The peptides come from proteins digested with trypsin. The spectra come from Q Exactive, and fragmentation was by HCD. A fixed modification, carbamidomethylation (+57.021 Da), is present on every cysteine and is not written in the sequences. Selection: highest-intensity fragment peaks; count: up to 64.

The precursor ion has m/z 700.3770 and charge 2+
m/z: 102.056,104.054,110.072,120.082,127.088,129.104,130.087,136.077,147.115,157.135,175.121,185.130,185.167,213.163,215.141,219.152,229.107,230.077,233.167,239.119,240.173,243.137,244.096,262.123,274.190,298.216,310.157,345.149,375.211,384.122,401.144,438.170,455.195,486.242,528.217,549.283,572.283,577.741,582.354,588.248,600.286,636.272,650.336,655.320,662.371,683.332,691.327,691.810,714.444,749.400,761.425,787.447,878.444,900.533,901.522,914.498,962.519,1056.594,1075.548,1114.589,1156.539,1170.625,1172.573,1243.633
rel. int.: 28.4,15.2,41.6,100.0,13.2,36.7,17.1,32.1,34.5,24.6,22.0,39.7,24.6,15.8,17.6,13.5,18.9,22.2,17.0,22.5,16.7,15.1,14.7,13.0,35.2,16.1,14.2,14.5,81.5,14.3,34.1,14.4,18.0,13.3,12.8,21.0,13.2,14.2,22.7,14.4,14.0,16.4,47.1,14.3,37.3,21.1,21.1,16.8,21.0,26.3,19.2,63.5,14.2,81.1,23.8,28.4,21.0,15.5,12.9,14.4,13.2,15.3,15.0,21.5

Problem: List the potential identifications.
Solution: DNNGVIGLLEPMK
Match confidence: confident
Alternatives: -

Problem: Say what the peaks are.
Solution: 147.115: y1, 375.211: y3, 787.447: y7, 900.533: y8, 230.077: b2, 401.144: b4, 129.104: y1-H2O, 130.087: y1-NH3, 486.242: y4-H2O, 384.122: b4-NH3, 102.056: imm E, 104.054: imm M

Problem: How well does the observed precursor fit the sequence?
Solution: Expected m/z 700.3661; deviation +15.5 ppm.

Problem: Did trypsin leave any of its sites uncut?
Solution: Missed sites: 0.

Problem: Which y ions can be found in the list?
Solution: y1, y3, y7 and y8.

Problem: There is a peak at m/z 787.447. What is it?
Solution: The peak at m/z 787.447 comes from y7, that is, the last 7 residues (GLLEPMK), charge 1+.